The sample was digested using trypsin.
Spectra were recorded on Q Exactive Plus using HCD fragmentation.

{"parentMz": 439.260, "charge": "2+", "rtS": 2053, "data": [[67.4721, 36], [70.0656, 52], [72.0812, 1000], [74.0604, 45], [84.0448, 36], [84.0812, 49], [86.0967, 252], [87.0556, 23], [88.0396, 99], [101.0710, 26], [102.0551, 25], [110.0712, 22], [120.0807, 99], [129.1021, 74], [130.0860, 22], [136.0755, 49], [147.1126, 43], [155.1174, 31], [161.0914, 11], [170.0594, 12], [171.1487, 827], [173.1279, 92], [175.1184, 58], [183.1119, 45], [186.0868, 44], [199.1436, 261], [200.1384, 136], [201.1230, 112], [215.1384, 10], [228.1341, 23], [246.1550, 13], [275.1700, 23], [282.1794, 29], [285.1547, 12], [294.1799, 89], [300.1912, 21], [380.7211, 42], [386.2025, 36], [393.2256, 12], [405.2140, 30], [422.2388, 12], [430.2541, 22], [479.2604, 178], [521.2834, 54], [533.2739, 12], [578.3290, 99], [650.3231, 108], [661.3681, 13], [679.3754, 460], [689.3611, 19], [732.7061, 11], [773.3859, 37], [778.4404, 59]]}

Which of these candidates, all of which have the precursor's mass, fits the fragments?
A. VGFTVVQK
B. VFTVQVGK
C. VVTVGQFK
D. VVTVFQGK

(C)
Matched b and y ions per candidate: 4 for A, 2 for B, 9 for C and 7 for D.

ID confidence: firm
Explained peaks: 72.0812 [immonium V]; 74.0604 [immonium T]; 84.0448 [immonium Q-NH3]; 84.0812 [immonium K-NH3]; 101.0710 [immonium Q]; 120.0807 [immonium F]; 129.1021 [y1-H2O]; 130.0860 [y1-NH3]; 147.1126 [y1]; 171.1487 [a2]; 173.1279 [internal-VT-CO]; 183.1119 [internal-VT-H2O]; 186.0868 [internal-GQ]; 199.1436 [b2]; 201.1230 [internal-VT]; 282.1794 [b3-H2O]; 285.1547 [internal-VGQ]; 294.1799 [y2]; 300.1912 [b3]; 380.7211 [y7-H2O(2+)]; 386.2025 [internal-TVGQ]; 405.2140 [y3-NH3]; 422.2388 [y3]; 430.2541 [p-H2O(2+)]; 479.2604 [y4]; 578.3290 [y5]; 661.3681 [y6-H2O]; 679.3754 [y6]; 778.4404 [y7]